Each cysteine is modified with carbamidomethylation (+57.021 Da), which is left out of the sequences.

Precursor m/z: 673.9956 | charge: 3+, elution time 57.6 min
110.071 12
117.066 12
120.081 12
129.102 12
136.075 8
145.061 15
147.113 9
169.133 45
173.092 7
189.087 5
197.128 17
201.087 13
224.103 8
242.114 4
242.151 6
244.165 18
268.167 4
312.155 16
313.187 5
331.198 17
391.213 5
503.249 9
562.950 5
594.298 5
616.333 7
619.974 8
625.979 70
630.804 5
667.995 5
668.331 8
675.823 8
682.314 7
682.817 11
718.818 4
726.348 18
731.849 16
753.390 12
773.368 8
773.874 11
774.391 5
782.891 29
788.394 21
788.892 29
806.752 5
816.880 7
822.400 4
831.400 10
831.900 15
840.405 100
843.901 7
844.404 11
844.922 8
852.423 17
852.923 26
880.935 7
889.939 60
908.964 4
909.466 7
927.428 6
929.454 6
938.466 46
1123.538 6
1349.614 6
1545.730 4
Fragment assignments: Imm-H at 110.071, a2 at 117.066, y1-H2O at 129.102, Imm-Y at 136.075, b2 at 145.061, y1 at 147.113, int(PV-CO) at 169.133, int(PV) at 197.128, b3-H2O at 224.103, b3 at 242.114, y2 at 244.165, int(PVD) at 312.155, y3-H2O at 313.187, y3 at 331.198, y5 at 503.249, y10 2+ at 594.298, y6 at 616.333, y16 3+ at 625.979, parent-H2O 3+ at 667.995, parent-NH3 3+ at 668.331, y11 2+ at 675.823, y12 2+ at 726.348, y7 at 753.390, y13 2+ at 782.891, y14-H2O 2+ at 831.400, y14-NH3 2+ at 831.900, y14 2+ at 840.405, y15-H2O 2+ at 880.935, y15 2+ at 889.939, y16-H2O 2+ at 929.454, y16 2+ at 938.466
Rank 1: GSPVDLTYRYDHLGDSPK
Confidence: 99%
Elemental formula: C89H134N24O30; Explained intensity: 67%; Backbone bonds with an ion: 13 of 17; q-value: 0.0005; Residues the ladder does not order: G1-S2, R9-D11, G14-D15

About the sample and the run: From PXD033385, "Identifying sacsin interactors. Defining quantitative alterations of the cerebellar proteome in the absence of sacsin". Organisms in this study: Homo sapiens and Mus musculus. Proteins were subjected to digestion with trypsin. The spectra were recorded with HCD fragmentation.